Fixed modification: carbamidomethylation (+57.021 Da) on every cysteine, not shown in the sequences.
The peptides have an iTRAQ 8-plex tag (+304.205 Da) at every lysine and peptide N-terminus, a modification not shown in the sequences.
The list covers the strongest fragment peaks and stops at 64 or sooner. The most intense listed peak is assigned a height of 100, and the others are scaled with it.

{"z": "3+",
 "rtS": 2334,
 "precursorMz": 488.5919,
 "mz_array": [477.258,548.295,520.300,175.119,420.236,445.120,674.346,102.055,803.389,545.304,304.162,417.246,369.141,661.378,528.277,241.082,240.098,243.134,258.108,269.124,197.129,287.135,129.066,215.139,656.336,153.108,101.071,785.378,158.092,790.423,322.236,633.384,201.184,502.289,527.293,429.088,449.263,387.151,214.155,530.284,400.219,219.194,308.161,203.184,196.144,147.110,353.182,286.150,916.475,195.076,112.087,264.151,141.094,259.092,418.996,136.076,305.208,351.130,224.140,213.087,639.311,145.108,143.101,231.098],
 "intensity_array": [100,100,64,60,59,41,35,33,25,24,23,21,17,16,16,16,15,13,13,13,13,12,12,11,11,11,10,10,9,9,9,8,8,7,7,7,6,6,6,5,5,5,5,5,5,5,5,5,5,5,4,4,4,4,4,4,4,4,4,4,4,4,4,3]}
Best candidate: DGALEEQIER
Assignment confidence: 99%
Modifications: only the fixed ones
Formula: C54[13C]7H102N17[15N]O23
Calculated monoisotopic mass: 1462.7570 Da
Backbone bonds with an ion: 9 of 9
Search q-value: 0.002
Protein match: Nuclear cap-binding protein subunit 1 (Ncbp1, Q56A27)
Location: 685-694
Order not fixed by the main ion series: none
Ions assigned: y1 (175.12), y2 (304.16), y3 (417.25), y4 (545.30), y5 (674.35), y6 (803.39), y7 (916.48), b1 (420.24), b2 (477.26), b3 (548.30), b4 (661.38), b5 (790.42), y1-NH3 (158.09), y2-H2O (286.15), y2-NH3 (287.14), y3-NH3 (400.22), y4-H2O (527.29), y4-NH3 (528.28), y4-H2O++ (264.15), y5-H2O (656.34), y6-H2O (785.38), b3-H2O (530.28), a2 (449.26), a3 (520.30), a4 (633.38), int GA (129.07), int LE-CO (215.14), int EE-CO (231.10), int EQ-H2O (240.10), int EE-H2O (241.08), int LE (243.13), int EQ (258.11), int EE (259.09), int EEQ-H2O (369.14), int EEQ (387.15), immonium Q (101.07), immonium E (102.06), immonium R-NH3 (112.09), whole tag (305.21)

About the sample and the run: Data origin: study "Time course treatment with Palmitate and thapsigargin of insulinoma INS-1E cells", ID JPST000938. The sample comes from Rattus rattus. Experimental condition: material: INS-1E insulinoma cells; strain: INS-1E. Digested with trypsin. Mass spectrometer LTQ Orbitrap Velos, fragmentation HCD.